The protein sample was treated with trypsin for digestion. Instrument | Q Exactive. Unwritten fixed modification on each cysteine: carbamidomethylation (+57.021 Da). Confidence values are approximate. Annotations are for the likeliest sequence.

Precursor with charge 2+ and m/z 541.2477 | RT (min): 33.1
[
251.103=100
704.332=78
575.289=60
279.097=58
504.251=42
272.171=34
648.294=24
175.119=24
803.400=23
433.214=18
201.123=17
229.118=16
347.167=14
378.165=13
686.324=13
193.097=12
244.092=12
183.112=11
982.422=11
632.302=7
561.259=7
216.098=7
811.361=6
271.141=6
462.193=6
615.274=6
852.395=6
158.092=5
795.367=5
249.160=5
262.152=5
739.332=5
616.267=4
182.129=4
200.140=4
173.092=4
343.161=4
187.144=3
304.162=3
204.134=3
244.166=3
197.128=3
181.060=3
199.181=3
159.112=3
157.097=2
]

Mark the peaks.
* 175.119 = y1
* 433.214 = y4
* 504.251 = y5
* 575.289 = y6
* 704.332 = y7
* 803.400 = y8
* 279.097 = b2
* 378.165 = b3
* 158.092 = y1-NH3
* 686.324 = y7-H2O
* 251.103 = a2
* 201.123 = internal VE-CO
* 229.118 = internal VE

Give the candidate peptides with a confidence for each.
DYVEAASNGR
P(correct): 99%

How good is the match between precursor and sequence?
With a calculated m/z of 541.2491, the error comes to -2.5 ppm.

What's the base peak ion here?
You are looking at a2 at m/z 251.103, which corresponds to the first 2 residues (DY), charge 1+, minus CO.

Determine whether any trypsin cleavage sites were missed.
None.